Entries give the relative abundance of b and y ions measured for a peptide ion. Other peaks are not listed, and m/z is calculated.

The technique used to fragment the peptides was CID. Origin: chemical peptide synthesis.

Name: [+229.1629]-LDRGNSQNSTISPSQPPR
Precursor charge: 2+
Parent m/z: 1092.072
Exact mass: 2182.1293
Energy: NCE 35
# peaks
    343.25 = 10 b1
    369.22 = 50 y3
    458.28 = 70 b2
    497.28 = 20 y4
    614.38 = 30 b3
    671.40 = 10 b4
    681.37 = 90 y6
    708.38 = 20 b11^2+
    751.89 = 30 b12^2+
    768.40 = 100 y7
    785.45 = 30 b5
    843.93 = 20 b14^2+
    863.43 = 999 y16^2+
    872.48 = 10 b6
    881.48 = 50 y8
    907.96 = 60 b15^2+
    920.95 = 40 y17^2+
    956.49 = 20 b16^2+
    982.53 = 40 y9
    1000.54 = 20 b7
    1005.02 = 70 b17^2+
    1069.56 = 150 y10
    1114.58 = 30 b8
    1183.61 = 50 y11
    1201.61 = 20 b9
    1302.66 = 20 b10
    1311.67 = 30 y12
    1398.70 = 80 y13
    1415.74 = 60 b11
    1502.78 = 70 b12
    1512.74 = 10 y14
    1569.76 = 110 y15
    1686.86 = 30 b14
    1725.86 = 30 y16
    1814.92 = 170 b15

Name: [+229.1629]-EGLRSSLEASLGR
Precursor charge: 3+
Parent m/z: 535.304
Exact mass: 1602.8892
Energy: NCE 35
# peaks
    173.12 = 36 y3^2+
    175.12 = 164 y1
    232.14 = 91 y2
    343.21 = 418 b4^2+
    345.22 = 36 y3
    359.21 = 127 b1
    373.21 = 18 y7^2+
    386.73 = 145 b5^2+
    416.23 = 218 b2
    416.73 = 36 y8^2+
    430.25 = 145 b6^2+
    432.26 = 164 y4
    460.25 = 54 y9^2+
    486.79 = 145 b7^2+
    503.29 = 926 y5
    551.31 = 527 b8^2+
    586.83 = 363 b9^2+
    594.84 = 36 y11^2+
    623.35 = 618 y12^2+
    630.34 = 999 b10^2+
    632.34 = 545 y6
    686.89 = 345 b11^2+
    715.40 = 890 b12^2+
    745.42 = 200 y7
    772.45 = 36 b5
    832.45 = 200 y8
    919.48 = 272 y9
    972.57 = 36 b7
    1101.61 = 18 b8

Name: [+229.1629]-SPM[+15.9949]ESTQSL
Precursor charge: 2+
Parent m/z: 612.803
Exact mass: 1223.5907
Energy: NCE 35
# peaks
    219.13 = 300 y2
    317.20 = 100 b1
    347.19 = 150 y3
    448.24 = 200 y4
    535.27 = 250 y5
    561.29 = 100 b3
    664.31 = 50 y6
    690.33 = 300 b4
    777.37 = 300 b5
    878.41 = 450 b6
    908.40 = 100 y8
    1006.47 = 999 b7

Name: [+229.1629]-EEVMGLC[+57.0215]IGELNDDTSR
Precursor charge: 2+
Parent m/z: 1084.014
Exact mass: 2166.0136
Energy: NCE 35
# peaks
    359.21 = 280 b1
    363.20 = 519 y3
    478.23 = 589 y4
    488.26 = 999 b2
    560.27 = 30 y10^2+
    587.32 = 809 b3
    593.25 = 80 y5
    707.30 = 170 y6
    718.36 = 739 b4
    775.39 = 829 b5
    790.86 = 20 y14^2+
    820.38 = 609 y7
    840.39 = 20 y15^2+
    888.47 = 859 b6
    949.42 = 150 y8
    1006.44 = 899 y9
    1048.50 = 779 b7
    1119.53 = 410 y10
    1161.58 = 519 b8
    1218.61 = 220 b9
    1279.56 = 789 y11
    1347.65 = 589 b10
    1392.64 = 290 y12
    1449.66 = 969 y13
    1460.73 = 210 b11
    1574.78 = 120 b12
    1580.70 = 709 y14
    1679.77 = 330 y15
    1689.80 = 500 b13
    1804.83 = 460 b14
    1808.82 = 170 y16
    1905.88 = 40 b15
    1992.91 = 80 b16

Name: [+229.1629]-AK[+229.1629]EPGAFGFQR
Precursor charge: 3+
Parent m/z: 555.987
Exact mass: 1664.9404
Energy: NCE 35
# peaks
    175.12 = 70 y1
    225.63 = 10 y3^2+
    301.21 = 50 b1
    303.18 = 20 y2
    329.74 = 90 b2^2+
    394.26 = 999 b3^2+
    440.23 = 50 y8^2+
    442.78 = 50 b4^2+
    471.29 = 140 b5^2+
    507.27 = 589 y4
    580.35 = 380 b7^2+
    608.86 = 959 b8^2+
    654.34 = 140 y5
    658.47 = 30 b2
    682.39 = 609 b9^2+
    683.38 = 280 y10^2+
    725.37 = 70 y6
    746.42 = 669 b10^2+
    782.39 = 70 y7
    787.51 = 90 b3
    879.45 = 749 y8
    1008.49 = 50 y9
    1012.62 = 20 b6

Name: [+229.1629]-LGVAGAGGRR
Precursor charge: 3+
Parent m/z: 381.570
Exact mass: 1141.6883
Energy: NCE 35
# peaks
    166.11 = 20 y2^2+
    175.12 = 370 y1
    194.62 = 20 y3^2+
    223.14 = 170 y4^2+
    258.65 = 170 y5^2+
    287.16 = 280 y6^2+
    322.68 = 300 y7^2+
    331.22 = 110 y2
    343.25 = 150 b1
    372.22 = 549 y8^2+
    388.24 = 90 y3
    400.28 = 500 b2
    445.26 = 290 y4
    484.80 = 519 b9^2+
    499.34 = 999 b3
    516.30 = 100 y5
    570.38 = 240 b4
    573.32 = 90 y6
    627.40 = 490 b5
    644.36 = 50 y7
    698.44 = 30 b6
    755.46 = 10 b7
    812.48 = 20 b8

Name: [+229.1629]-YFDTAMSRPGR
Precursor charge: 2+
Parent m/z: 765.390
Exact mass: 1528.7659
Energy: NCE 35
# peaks
    329.19 = 102 y3
    393.23 = 82 b1
    438.23 = 41 y8^2+
    540.30 = 82 b2
    569.28 = 20 y10^2+
    572.33 = 41 y5
    601.30 = 163 b8^2+
    655.33 = 999 b3
    678.33 = 326 b10^2+
    703.37 = 41 y6
    756.38 = 530 b4
    827.41 = 61 b5
    875.45 = 591 y8
    958.45 = 61 b6
    990.48 = 41 y9
    1045.49 = 41 b7
    1137.55 = 41 y10
    1201.59 = 122 b8
    1355.66 = 61 b10

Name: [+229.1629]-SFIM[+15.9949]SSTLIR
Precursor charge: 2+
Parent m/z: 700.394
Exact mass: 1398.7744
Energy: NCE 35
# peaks
    288.20 = 63 y2
    317.20 = 523 b1
    401.29 = 174 y3
    464.27 = 698 b2
    468.76 = 48 y8^2+
    502.33 = 174 y4
    577.35 = 999 b3
    589.37 = 206 y5
    676.40 = 539 y6
    724.39 = 206 b4
    811.42 = 190 b5
    823.43 = 349 y7
    898.45 = 111 b6
    936.52 = 491 y8
    999.50 = 301 b7
    1083.59 = 412 y9
    1112.59 = 491 b8
    1225.67 = 698 b9

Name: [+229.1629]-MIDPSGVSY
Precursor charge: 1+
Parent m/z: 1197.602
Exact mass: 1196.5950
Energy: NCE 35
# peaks
    361.21 = 40 b1
    474.29 = 80 b2
    589.32 = 999 b3
    609.29 = 40 y6
    686.37 = 10 b4
    724.31 = 10 y7
    773.41 = 50 b5
    830.43 = 110 b6
    929.50 = 310 b7
    1016.53 = 220 b8

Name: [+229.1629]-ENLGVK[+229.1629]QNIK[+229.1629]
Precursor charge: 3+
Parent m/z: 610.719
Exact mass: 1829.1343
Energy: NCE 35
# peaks
    188.64 = 30 y1^2+
    359.21 = 320 b1
    366.23 = 20 y4^2+
    376.28 = 689 y1
    473.26 = 300 b2
    489.36 = 360 y2
    544.86 = 569 y5^2+
    550.35 = 829 b6^2+
    586.34 = 430 b3
    594.40 = 430 y6^2+
    603.40 = 330 y3
    614.38 = 70 b7^2+
    622.91 = 639 y7^2+
    643.36 = 270 b4
    671.40 = 999 b8^2+
    679.45 = 360 y8^2+
    727.94 = 749 b9^2+
    731.46 = 280 y4
    736.47 = 699 y9^2+
    742.43 = 170 b5
    1088.72 = 80 y5
    1099.69 = 50 b6
    1187.79 = 20 y6

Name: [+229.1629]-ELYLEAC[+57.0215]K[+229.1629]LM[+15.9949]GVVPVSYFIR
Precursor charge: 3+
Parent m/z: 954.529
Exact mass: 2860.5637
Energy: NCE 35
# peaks
    472.30 = 250 b2
    635.36 = 250 b3
    733.41 = 749 b8^2+
    748.44 = 250 b4
    789.95 = 749 b9^2+
    863.47 = 500 b10^2+
    877.49 = 500 b5
    881.49 = 999 y7
    980.56 = 500 y8
    991.05 = 999 b13^2+
    993.05 = 250 y15^2+
    1136.65 = 500 y10

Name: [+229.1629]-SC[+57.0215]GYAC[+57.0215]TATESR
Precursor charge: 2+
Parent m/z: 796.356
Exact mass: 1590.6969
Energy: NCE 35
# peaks
    262.15 = 450 y2
    317.20 = 160 b1
    391.19 = 30 y3
    448.20 = 10 y8^2+
    477.23 = 180 b2
    492.24 = 90 y4
    534.25 = 210 b3
    563.28 = 140 y5
    664.33 = 210 y6
    697.32 = 709 b4
    768.35 = 729 b5
    824.36 = 270 y7
    895.39 = 519 y8
    928.39 = 490 b6
    1029.43 = 390 b7
    1058.46 = 240 y9
    1100.47 = 539 b8
    1115.48 = 519 y10
    1201.52 = 350 b9
    1275.51 = 480 y11
    1330.56 = 999 b10
    1417.59 = 250 b11

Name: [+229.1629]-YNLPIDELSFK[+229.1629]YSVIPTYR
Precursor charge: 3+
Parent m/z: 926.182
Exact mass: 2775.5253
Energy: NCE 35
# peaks
    325.19 = 14 y5^2+
    338.18 = 28 y2
    393.23 = 113 b1
    418.24 = 28 y7^2+
    499.77 = 28 y8^2+
    507.28 = 295 b2
    536.28 = 324 y4
    620.36 = 408 b3
    649.37 = 113 y5
    678.40 = 183 y9^2+
    717.41 = 478 b4
    748.44 = 225 y6
    751.93 = 999 y10^2+
    795.45 = 394 y11^2+
    830.50 = 408 b5
    835.47 = 338 y7
    851.99 = 535 y12^2+
    890.01 = 211 b11^2+
    916.51 = 408 y13^2+
    945.52 = 422 b6
    971.54 = 197 b12^2+
    974.02 = 127 y14^2+
    998.53 = 464 y8
    1015.06 = 324 b13^2+
    1030.57 = 872 y15^2+
    1064.59 = 492 b14^2+
    1074.57 = 141 b7
    1079.09 = 760 y16^2+
    1121.13 = 689 b15^2+
    1135.64 = 197 y17^2+
    1169.66 = 70 b16^2+
    1187.65 = 127 b8
    1192.66 = 225 y18^2+
    1220.18 = 98 b17^2+
    1274.68 = 352 b9
    1301.71 = 197 b18^2+
    1355.79 = 211 y9
    1421.75 = 42 b10
    1502.86 = 70 y10
    1589.89 = 14 y11